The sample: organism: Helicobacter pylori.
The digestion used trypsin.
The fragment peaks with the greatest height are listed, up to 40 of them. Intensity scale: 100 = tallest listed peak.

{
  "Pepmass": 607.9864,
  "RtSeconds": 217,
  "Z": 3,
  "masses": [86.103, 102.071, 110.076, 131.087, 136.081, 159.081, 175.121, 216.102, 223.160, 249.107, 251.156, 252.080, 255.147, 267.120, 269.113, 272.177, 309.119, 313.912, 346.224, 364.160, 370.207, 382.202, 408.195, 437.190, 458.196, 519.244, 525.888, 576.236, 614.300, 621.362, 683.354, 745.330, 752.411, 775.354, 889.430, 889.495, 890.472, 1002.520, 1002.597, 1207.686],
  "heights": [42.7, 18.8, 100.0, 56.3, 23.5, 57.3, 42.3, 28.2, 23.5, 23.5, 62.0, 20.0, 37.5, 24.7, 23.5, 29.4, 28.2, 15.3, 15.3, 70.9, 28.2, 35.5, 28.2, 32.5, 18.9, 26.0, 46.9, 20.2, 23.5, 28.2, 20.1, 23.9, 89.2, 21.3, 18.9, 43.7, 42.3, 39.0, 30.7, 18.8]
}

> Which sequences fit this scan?
SAGAGIPEHLHMHLVPR
Posterior probability: 99%

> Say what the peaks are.
175.121 → y1 +R
272.177 → y2 +P
752.411 → y6
889.495 → y7 +H
1002.597 → y8 +L
159.081 → b2 +SA
216.102 → b3 +G
683.354 → b8
255.147 → y2-NH3
131.087 → a2
382.202 → internal LHM
110.076 → imm. H

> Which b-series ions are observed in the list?
b2, b3 and b8.